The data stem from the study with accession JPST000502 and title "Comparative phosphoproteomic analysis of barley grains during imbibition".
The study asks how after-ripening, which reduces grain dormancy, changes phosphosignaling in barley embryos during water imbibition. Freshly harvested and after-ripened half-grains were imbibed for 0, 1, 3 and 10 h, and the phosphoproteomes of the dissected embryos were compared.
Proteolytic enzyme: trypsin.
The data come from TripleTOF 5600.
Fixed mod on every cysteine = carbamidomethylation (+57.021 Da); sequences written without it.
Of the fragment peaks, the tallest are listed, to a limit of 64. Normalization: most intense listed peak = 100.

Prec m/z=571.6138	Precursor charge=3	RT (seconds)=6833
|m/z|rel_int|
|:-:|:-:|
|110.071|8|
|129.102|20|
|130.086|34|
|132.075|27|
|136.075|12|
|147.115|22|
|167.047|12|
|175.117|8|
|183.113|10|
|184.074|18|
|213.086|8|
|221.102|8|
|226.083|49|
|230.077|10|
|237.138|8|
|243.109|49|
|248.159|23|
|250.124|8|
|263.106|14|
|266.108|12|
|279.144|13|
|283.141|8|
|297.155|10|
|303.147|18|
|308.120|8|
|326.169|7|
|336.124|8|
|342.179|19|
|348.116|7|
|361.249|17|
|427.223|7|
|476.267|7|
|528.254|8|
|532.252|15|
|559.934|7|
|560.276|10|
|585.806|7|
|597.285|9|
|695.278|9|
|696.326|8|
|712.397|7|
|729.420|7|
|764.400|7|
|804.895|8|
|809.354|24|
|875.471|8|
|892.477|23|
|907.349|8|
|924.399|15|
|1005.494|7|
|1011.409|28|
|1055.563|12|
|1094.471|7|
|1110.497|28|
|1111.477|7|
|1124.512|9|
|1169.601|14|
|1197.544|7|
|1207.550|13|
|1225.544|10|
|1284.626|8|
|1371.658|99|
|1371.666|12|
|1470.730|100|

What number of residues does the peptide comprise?
It has 14 residues.

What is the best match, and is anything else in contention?
  NQVSDNYYRPDLTK - 99%

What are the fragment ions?
147.115 -> y1, 248.159 -> y2, 361.249 -> y3, 476.267 -> y4, 729.420 -> y6, 892.477 -> y7, 1055.563 -> y8, 1169.601 -> y9, 1284.626 -> y10, 1371.658 -> y11, 1470.730 -> y12, 243.109 -> b2, 342.179 -> b3, 129.102 -> y1-H2O, 130.086 -> y1-NH3, 712.397 -> y6-NH3, 875.471 -> y7-NH3, 226.083 -> b2-NH3, 213.086 -> internal-PD, 230.077 -> internal-DN, 427.223 -> internal-PDLT, 532.252 -> internal-YRPD, 136.075 -> imm. Y

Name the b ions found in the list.
b2 and b3.

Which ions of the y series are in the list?
y1, y2, y3, y4, y6, y7, y8, y9, y10, y11 and y12.

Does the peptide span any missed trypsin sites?
No, none.